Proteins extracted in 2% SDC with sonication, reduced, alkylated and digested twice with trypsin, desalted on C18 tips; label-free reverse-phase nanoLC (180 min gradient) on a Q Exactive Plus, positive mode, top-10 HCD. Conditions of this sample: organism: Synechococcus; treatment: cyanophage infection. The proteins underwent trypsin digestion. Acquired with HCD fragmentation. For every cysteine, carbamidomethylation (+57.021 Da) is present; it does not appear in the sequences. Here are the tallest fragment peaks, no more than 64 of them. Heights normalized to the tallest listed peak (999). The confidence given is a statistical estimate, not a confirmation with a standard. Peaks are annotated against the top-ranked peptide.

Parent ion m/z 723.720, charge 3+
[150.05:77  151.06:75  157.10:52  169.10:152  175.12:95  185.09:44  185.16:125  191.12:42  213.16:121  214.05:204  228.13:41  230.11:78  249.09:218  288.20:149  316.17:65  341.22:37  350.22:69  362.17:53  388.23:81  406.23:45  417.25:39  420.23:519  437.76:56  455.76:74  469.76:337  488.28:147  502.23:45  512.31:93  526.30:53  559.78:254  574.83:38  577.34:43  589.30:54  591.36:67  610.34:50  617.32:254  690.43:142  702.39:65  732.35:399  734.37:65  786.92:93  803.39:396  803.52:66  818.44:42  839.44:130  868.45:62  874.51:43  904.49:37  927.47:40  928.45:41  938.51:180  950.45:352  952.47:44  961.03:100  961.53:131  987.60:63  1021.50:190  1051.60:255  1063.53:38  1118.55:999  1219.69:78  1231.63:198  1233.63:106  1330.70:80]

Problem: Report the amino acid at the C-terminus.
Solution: R, that is, arginine.

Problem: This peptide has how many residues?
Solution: 19 amino acid residues.

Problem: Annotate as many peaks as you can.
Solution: 175.12 is y1 | 288.20 is y2 | 417.25 is y3 | 488.28 is y4 | 617.32 is y5 | 732.35 is y6 | 803.39 is y7 | 950.45 is y8 | 1021.50 is y9 | 1118.55 is y10 | 559.78 is y10²⁺ | 1231.63 is y11 | 1330.70 is y12 | 904.49 is y16²⁺ | 961.03 is y17²⁺ | 249.09 is b2 | 362.17 is b3 | 589.30 is b5 | 702.39 is b6 | 839.44 is b7 | 420.23 is b7²⁺ | 938.51 is b8 | 469.76 is b8²⁺ | 1051.60 is b9 | 526.30 is b9²⁺ | 574.83 is b10²⁺ | 1219.69 is b11 | 610.34 is b11²⁺ | 185.09 is b2-CH4SO | 874.51 is b8-CH4SO | 987.60 is b9-CH4SO | 169.10 is int PA | 185.16 is int VL-CO | 213.16 is int VL | 228.13 is int LN | 316.17 is int PAF | 341.22 is int LNL | 350.22 is int LHV | 502.23 is int PAFAD | 961.53 is y17²⁺ 13C

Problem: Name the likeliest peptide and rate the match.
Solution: TM(ox)LNLLHVLPAFADEAELR
Conf.: 99%
Alternatives: nothing close